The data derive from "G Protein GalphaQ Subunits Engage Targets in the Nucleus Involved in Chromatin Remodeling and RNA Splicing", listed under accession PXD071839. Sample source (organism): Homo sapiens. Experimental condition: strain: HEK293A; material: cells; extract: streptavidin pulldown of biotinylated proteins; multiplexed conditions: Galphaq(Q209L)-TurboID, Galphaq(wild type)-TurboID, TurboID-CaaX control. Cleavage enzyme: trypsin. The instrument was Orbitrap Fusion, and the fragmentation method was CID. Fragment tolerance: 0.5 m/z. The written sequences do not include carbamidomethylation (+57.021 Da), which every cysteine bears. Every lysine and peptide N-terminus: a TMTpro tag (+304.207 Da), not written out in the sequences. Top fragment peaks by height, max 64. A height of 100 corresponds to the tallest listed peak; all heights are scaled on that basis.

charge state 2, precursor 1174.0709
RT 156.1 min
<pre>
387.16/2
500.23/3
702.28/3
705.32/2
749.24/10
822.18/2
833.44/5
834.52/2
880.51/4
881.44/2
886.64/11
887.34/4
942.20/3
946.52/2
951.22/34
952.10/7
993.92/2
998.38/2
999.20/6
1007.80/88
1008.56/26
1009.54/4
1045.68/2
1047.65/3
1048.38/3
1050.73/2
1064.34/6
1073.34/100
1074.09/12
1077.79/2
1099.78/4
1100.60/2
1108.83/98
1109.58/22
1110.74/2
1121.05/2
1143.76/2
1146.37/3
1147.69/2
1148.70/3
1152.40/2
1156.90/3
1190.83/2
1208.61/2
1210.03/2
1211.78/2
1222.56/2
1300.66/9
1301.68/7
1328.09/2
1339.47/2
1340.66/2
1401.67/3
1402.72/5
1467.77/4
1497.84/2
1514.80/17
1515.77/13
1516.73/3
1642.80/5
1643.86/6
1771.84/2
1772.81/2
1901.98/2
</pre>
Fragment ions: y6 (705.32), y7 +Q (833.44), y9 +TL (1047.65), y12 +QYE (1467.77), b5 (880.51), b6 +Q (1008.56), b8 +YE (1300.66), b9 +T (1401.67), b10 +L (1514.80), b11 +Q (1642.80), b12 +E (1771.84), y7 13C (834.52), b5 13C (881.44), b6 13C (1009.54), b8 13C (1301.68), b10 13C (1515.77), b11 13C (1643.86), b12 13C (1772.81)
Likeliest peptide: SDLEMQYETLQEELMAL (0.90)
Modifications: only the fixed ones | Formula: C95[13C]7H164N20[15N]2O36S2 | Explained intensity: 20% | Bonds covered: 7 of 16 | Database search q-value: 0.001 | Protein: Keratin, type I cytoskeletal 9 (KRT9, P35527) | Location: 272-288 | Species: Homo sapiens | Observed mass: 2346.127 Da | Order taken from the database: S1-M5, Y7-E8, E13-L17